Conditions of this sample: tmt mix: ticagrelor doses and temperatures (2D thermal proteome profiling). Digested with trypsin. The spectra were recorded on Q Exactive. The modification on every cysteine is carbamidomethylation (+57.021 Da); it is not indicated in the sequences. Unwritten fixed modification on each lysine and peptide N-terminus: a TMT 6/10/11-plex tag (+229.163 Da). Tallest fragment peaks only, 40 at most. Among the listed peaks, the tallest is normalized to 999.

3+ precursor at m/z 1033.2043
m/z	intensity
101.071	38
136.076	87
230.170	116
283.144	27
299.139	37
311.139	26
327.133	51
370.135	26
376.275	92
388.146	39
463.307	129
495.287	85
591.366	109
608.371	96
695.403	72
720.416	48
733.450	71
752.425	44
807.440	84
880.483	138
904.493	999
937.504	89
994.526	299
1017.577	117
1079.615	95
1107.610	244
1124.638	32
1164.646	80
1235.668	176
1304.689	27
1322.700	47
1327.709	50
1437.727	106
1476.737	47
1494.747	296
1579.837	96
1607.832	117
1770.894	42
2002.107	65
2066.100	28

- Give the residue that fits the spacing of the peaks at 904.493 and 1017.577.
  The peaks are 113.084 apart, matching leucine or isoleucine (L/I) with residue mass 113.084.

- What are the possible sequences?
  HQLSGQGGIQSDGLYYFIPSEQSK
Conf.: 99%

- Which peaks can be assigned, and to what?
  376.275 (y1) | 463.307 (y2) | 591.366 (y3) | 807.440 (y5) | 904.493 (y6) | 1017.577 (y7) | 1164.646 (y8) | 1327.709 (y9) | 495.287 (b2) | 608.371 (b3) | 695.403 (b4) | 752.425 (b5) | 880.483 (b6) | 937.504 (b7) | 994.526 (b8) | 1107.610 (b9) | 1235.668 (b10) | 1322.700 (b11) | 1437.727 (b12) | 1494.747 (b13) | 1607.832 (b14) | 1770.894 (b15) | 1304.689 (b11-H2O) | 1476.737 (b13-H2O) | 1079.615 (a9) | 1579.837 (a14) | 283.144 (YF-CO internal) | 299.139 (YY-CO internal) | 311.139 (YF internal) | 327.133 (YY internal) | 388.146 (QSDG internal) | 101.071 (imm(Q)) | 136.076 (imm(Y)) | 230.170 (cleaved tag)

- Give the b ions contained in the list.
  b2, b3, b4, b5, b6, b7, b8, b9, b10, b11, b12, b13, b14 and b15.